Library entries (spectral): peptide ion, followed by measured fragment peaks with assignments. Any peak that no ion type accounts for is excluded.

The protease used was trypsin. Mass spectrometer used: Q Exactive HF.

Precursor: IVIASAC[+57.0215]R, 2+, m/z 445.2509
72.081	20	imm. V
86.097	100	imm. L/I
157.133	5	IA-CO internal
175.119	8	y1
185.129	5	IA internal
185.165	41	a2
213.159	25	b2
318.121	3	y2-NH3
493.217	12	y4
564.255	20	y5
677.338	24	y6
776.412	2	y7
Estimated probability: 98%

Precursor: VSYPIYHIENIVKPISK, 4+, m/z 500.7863
147.113	7	y1
159.113	18	a2
183.149	43	PI-CO internal
187.107	12	b2
211.144	24	PI internal
216.134	6	y2-H2O
223.107	100	SY-CO internal
223.156	5	HI-CO internal
233.128	5	YP-CO internal
234.144	27	y2
251.102	8	SY internal
251.150	6	HI internal
261.122	4	YP internal
273.134	4	YH-CO internal
298.175	8	PIS internal
301.129	19	YH internal
339.239	6	KPI internal
347.229	4	y3
357.177	7	IEN internal
374.206	6	YPI internal
414.212	16	IYH internal
426.270	10	y4-H2O
426.589	4	y11+++
444.281	62	y4
480.947	4	y12+++
511.266	20	PIYH internal
550.989	28	y14+++
554.366	4	y5-H2O
572.375	21	y5
624.353	11	PIYHI internal
639.382	23	y11++
671.445	18	y6
712.398	4	y12-NH3++
720.912	28	y12++
777.452	6	y13++
777.954	8	y13++ isotope
784.522	4	y7
825.980	25	y14++
898.572	10	y8
1027.611	18	y9
1140.693	14	y10
Estimated probability: 99%

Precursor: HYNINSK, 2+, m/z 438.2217
84.081	38	imm. K-NH3
86.097	14	imm. L/I
87.056	8	imm. N
101.108	3	imm. K
110.072	100	imm. H
129.102	36	y1-H2O
130.086	15	y1-NH3
136.075	5	imm. Y
147.113	18	y1
200.139	4	NI-CO internal
216.134	6	y2-H2O
228.134	3	NI internal
234.144	17	y2
273.134	19	a2
278.114	9	YN internal
301.128	18	b2
331.160	3	y3-NH3
342.175	1	NIN internal
348.187	10	y3
391.195	1	YNI internal
397.162	11	b3-H2O
415.172	10	b3
429.216	4	precursor-H2O++
429.708	4	precursor-NH3++
444.246	1	y4-NH3
461.271	5	y4
500.259	3	a4
528.256	11	b4
558.289	3	y5-NH3
575.315	9	y5
642.297	4	b5
738.377	7	y6
Estimated probability: 99%

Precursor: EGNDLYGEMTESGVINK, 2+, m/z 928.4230
129.102	52	y1-H2O
130.085	13	y1-NH3
136.075	37	imm. Y
147.112	31	y1
261.154	19	y2
283.102	44	b3-H2O
374.238	13	y3
398.130	71	b4-H2O
416.137	13	b4
530.330	10	y5
617.358	18	y6
847.449	13	y8
1164.551	100	y11
1327.603	57	y12
Estimated probability: 99%

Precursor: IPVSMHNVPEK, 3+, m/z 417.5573
104.053	21	imm. M
110.072	44	imm. H
129.102	87	y1-H2O
130.086	63	y1-NH3
147.113	100	y1
183.149	11	a2
187.108	11	y3++
258.143	15	y2-H2O
276.154	14	y2
284.160	22	PVS internal
351.177	15	HNV internal
362.193	22	y6++
373.208	83	y3
379.862	62	y10+++
470.180	20	SMHN internal
471.230	53	y8++
520.762	33	y9++
586.318	19	y5
666.299	18	PVSMHN internal
723.375	22	y6
941.449	39	y8
Estimated probability: 99%

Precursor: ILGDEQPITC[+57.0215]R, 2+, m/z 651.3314
101.071	14	imm. Q
102.055	5	imm. E
133.044	5	imm. C(cam)
175.118	23	y1
199.181	77	a2
227.174	28	b2
286.142	11	LGD internal
436.197	12	y3
549.285	5	y4
646.334	100	y5
774.390	23	y6
903.435	32	y7
1018.464	7	y8
1075.484	84	y9
1188.560	6	y10
Estimated probability: 99%